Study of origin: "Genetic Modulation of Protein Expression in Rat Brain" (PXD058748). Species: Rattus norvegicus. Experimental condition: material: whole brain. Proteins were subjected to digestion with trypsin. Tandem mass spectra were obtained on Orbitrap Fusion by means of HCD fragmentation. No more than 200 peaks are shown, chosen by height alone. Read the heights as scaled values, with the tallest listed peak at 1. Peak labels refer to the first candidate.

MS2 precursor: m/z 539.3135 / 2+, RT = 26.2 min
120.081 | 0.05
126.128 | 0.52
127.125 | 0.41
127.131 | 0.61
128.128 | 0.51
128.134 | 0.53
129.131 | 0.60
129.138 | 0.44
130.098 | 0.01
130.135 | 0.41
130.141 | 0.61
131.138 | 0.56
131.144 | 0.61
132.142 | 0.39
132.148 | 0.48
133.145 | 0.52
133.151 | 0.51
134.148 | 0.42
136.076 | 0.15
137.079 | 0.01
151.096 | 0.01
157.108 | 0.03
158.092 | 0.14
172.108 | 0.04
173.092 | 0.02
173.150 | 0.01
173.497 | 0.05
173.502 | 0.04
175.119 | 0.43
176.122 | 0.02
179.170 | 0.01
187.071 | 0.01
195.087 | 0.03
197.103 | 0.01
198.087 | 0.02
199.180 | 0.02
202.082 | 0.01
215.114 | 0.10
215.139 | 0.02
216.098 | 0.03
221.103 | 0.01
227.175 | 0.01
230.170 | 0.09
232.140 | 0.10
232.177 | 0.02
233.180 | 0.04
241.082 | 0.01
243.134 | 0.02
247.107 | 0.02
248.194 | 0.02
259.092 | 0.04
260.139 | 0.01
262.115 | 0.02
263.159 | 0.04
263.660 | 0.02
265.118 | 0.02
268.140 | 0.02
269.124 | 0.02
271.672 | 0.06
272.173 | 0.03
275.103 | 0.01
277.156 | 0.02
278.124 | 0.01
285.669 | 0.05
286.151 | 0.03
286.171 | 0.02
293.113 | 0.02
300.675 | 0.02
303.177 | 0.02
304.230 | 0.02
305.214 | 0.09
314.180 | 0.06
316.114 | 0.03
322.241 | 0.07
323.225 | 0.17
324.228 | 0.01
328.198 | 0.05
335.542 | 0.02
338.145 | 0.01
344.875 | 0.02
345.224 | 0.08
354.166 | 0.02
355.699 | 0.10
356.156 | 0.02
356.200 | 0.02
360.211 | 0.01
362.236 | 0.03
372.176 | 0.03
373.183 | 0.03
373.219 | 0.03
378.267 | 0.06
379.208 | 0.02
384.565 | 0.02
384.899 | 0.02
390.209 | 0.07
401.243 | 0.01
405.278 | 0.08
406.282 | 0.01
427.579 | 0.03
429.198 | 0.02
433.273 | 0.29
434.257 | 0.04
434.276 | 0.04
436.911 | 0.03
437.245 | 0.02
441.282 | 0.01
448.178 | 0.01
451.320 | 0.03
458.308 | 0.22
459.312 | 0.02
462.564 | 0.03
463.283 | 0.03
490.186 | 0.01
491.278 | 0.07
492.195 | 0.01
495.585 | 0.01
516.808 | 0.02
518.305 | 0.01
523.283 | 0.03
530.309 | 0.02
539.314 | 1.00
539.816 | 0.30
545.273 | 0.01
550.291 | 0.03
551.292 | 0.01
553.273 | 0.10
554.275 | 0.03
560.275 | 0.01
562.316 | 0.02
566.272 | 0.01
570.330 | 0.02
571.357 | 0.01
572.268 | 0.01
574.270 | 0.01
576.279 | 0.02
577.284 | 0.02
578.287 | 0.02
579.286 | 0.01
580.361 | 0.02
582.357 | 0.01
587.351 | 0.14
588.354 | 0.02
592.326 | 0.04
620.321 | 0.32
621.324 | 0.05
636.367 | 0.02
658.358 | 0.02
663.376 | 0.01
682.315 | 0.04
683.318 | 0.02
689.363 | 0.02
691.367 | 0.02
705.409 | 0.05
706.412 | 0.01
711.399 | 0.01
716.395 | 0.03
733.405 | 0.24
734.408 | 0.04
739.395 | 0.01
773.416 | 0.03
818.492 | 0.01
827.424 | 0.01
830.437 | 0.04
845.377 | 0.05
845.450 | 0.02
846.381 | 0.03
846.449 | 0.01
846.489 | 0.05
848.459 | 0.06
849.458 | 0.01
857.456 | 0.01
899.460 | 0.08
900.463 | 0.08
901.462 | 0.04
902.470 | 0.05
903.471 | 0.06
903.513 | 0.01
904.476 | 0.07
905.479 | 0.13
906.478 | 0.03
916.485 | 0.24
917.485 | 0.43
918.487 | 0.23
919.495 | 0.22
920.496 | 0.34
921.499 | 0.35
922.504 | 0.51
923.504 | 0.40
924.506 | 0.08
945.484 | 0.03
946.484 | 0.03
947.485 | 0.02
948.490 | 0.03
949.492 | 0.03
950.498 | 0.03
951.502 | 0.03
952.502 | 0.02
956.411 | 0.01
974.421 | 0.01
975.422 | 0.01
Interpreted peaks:
- 175.119: y(1)
- 232.140: y(2)
- 345.224: y(3)
- 458.308: y(4)
- 587.351: y(5)
- 716.395: y(6)
- 362.236: b(1)
- 491.278: b(2)
- 620.321: b(3)
- 733.405: b(4)
- 846.489: b(5)
- 903.513: b(6)
- 157.108: y(1)-H2O
- 158.092: y(1)-NH3
- 215.114: y(2)-NH3
- 328.198: y(3)-NH3
- 441.282: y(4)-NH3
- 570.330: y(5)-NH3
- 285.669: y(5)-NH3 2+
- 463.283: a(2)
- 592.326: a(3)
- 705.409: a(4)
- 818.492: a(5)
- 530.309: parent-H2O 2+
- 539.314: parent 2+
- 354.166: int. EEL-H2O
- 372.176: int. EEL
- 305.214: whole tag
- 126.128: reporter
- 127.125: reporter
- 127.131: reporter
- 128.128: reporter
- 128.134: reporter
- 129.131: reporter
- 129.138: reporter
- 130.135: reporter
- 130.141: reporter
- 131.138: reporter
- 131.144: reporter
- 132.142: reporter
- 132.148: reporter
- 133.145: reporter
- 133.151: reporter
- 134.148: reporter
- 176.122: y(1) isotope
- 286.171: y(5)-NH3 2+ isotope
- 459.312: y(4) isotope
- 539.816: parent 2+ isotope
- 588.354: y(5) isotope
- 621.324: b(3) isotope
- 706.412: a(4) isotope
- 734.408: b(4) isotope
Putative peptide: [TMTpro]-GEELIGR
Reliability: firm, 99%
Mods: a TMTpro tag on the N-terminus
Elemental formula: C40[13C]7H81N11[15N]2O15
Calculated mass: 1076.6151 Da
Error: -2.4 ppm
Bonds covered: 6 of 6
Protein match: Microtubule-actin cross-linking factor 1 (Macf1, D3ZHV2)
Location: 3997-4003
Species: Rattus norvegicus
Order taken from the database: none